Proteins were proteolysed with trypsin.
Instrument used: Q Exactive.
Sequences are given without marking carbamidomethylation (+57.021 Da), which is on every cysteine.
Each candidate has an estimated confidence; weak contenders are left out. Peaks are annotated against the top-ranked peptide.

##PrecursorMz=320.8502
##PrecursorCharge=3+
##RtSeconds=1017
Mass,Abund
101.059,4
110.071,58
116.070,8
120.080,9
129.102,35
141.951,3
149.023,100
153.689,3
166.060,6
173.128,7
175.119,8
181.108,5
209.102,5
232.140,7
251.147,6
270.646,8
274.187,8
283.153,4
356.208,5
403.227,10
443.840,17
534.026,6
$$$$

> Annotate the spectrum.
H immonium	110.071
y3	403.227
y2	274.187
y1	175.119
y4²⁺	270.646
b2	251.147
y7³⁺	283.153

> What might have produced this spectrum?
IHAVHEVR
Match probability: 99%